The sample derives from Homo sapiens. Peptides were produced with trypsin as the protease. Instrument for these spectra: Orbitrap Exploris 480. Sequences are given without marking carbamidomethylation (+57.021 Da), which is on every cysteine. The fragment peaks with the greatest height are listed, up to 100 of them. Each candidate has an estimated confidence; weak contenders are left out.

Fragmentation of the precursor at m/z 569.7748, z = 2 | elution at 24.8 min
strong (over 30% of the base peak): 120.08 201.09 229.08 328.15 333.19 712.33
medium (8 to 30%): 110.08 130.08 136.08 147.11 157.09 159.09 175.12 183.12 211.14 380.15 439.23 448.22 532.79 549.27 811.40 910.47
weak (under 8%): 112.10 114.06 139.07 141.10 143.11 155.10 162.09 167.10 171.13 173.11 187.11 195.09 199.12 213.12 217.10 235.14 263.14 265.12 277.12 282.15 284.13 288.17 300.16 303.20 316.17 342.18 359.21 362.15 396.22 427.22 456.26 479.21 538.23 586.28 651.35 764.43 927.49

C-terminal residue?
K = lysine.

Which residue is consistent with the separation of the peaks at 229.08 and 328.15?
The observed gap, 99.07, agrees with the residue mass of valine (V), 99.07.

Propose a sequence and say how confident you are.
[+26.0157]-SDVVYTDWK (good, 85%)

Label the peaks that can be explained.
mz,ion
229.08,b(2)
201.09,a(2)
333.19,y(2)
712.33,y(5)
328.15,b(3)
811.40,y(6)
159.09,immonium W
549.27,y(4)
136.08,immonium Y
910.47,y(7)
147.11,y(1)
448.22,y(3)
300.16,a(3)
316.17,y(2)-17
263.14,int VY
479.21,int VYTD
427.22,b(4)
114.06,b(1)
265.12,int YT